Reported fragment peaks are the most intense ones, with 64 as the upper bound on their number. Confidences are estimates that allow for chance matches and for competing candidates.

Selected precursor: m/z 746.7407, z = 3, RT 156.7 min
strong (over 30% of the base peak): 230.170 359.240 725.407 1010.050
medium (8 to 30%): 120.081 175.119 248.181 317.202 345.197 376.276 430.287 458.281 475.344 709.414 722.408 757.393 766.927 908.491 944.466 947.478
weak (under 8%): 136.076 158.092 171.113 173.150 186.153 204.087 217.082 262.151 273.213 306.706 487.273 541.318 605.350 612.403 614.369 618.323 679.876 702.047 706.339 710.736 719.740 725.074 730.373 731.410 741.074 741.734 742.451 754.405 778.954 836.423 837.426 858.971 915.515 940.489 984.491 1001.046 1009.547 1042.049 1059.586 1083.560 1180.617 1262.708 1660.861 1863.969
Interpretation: [+229.1629]-DLM[+15.9949]TDLK[+229.1629]SEISGDLAR
Assignment confidence: 99%
Modified residues: a TMT 6/10/11-plex tag on the N-terminus, oxidation on M3 and a TMT 6/10/11-plex tag on K7
Precursor mass error: +1.1 ppm
Explained intensity: 51%
Bonds covered: 9 of 15
Observed mass: 2237.200 Da
Order not fixed by the main ion series: M3-T4, L6-K7, S8-E9, S11-D13, L14-A15
Marked peaks:
158.092 → y1-NH3
175.119 → y1
230.170 → tag ion
317.202 → a1
345.197 → b1
359.240 → y3
430.287 → a2
458.281 → b2
541.318 → b3-CH4SO
618.323 → y6
709.414 → y11(2+)
725.407 → prec-CH4SO(3+)
731.410 → y7
754.405 → b9(2+)
757.393 → b5-CH4SO
766.927 → y12(2+)
940.489 → b13(2+)
947.478 → y9

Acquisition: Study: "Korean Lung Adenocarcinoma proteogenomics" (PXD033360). Sampled organism(s): Homo sapiens. Conditions of this sample: material: lung tissue; clinical group: never-smoker lung adenocarcinoma without EGFR or ALK alteration; extract: tryptic peptides, high-pH reversed-phase fraction, global proteome; fraction: 11. Digestion: trypsin. Instrument = Q Exactive; fragmentation = HCD.